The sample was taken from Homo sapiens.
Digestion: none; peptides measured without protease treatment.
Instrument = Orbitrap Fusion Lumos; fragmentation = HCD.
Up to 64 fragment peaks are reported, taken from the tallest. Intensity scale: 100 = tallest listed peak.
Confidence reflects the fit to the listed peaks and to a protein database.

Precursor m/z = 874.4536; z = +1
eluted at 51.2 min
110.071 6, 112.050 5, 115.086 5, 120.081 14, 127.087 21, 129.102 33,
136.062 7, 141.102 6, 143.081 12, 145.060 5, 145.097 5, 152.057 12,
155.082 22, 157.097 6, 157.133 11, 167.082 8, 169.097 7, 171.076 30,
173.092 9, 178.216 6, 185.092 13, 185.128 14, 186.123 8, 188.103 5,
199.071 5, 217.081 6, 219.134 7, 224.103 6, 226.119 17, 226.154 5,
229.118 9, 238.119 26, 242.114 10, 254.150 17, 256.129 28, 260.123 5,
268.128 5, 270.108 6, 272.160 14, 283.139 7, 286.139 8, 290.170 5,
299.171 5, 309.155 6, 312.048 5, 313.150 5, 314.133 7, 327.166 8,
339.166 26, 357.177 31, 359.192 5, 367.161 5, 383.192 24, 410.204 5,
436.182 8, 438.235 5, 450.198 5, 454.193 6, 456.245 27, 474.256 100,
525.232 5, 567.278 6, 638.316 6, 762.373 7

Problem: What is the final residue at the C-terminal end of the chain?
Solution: Valine, symbol V.

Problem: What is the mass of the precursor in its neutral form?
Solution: 873.446 Da, obtained as 1 × (m/z − 1.00728).

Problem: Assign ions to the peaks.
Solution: {"y2": 219.134, "y3": 290.170, "y5": 474.256, "b2": 185.128, "b3": 272.160, "y4-H2O": 359.192, "y5-H2O": 456.245, "b4-H2O": 383.192, "b6-H2O": 567.278, "b7-H2O": 638.316, "a2": 157.133, "internal PSA-H2O": 238.119, "internal SAT-H2O": 242.114, "internal PSA": 256.129, "internal SAT": 260.123, "internal SEP": 314.133, "internal PSAT": 357.177}

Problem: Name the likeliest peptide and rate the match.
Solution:
  ALSEPSATV (0.99)

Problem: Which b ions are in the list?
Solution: b2 and b3.